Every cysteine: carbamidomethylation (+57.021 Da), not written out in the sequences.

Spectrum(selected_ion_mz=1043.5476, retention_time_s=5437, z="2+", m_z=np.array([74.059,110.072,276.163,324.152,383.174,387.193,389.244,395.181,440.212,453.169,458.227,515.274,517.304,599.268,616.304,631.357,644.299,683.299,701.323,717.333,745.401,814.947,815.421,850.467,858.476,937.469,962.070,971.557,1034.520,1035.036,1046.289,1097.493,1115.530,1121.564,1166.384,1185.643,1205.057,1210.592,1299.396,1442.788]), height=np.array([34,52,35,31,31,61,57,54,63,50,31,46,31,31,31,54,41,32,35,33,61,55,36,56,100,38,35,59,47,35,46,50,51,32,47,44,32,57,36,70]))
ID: TAVDAWGTVDVLINNAGITR
Confidence in the match: 99%
Modifications: none | Chemical formula: C91H148N26O30 | Monoisotopic mass: 2085.0855 Da | Precursor error: -2.3 ppm | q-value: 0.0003
Fragment annotation:
a1	74.059
y2	276.163
b4	387.193
y3	389.244
b5-H2O	440.212
b5	458.227
y5	517.304
a6	616.304
y6	631.357
b6	644.299
b7	701.323
y7	745.401
y15++	814.947
y16++	850.467
y8	858.476
y9	971.557
p-NH3++	1035.036
b11	1115.530
y11	1185.643
b12-H2O	1210.592
y14	1442.788

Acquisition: The biological source of the sample is Morus alba. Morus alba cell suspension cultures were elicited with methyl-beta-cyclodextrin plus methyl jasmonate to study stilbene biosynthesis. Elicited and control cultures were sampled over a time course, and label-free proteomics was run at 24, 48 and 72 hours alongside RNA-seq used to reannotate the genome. Conditions of this sample: material: suspension culture cells; extract: total protein, phenol extraction, tryptic digest. Proteolysis: trypsin. Note that the data were acquired on 6550 iFunnel Q-TOF LC/MS with CID fragmentation.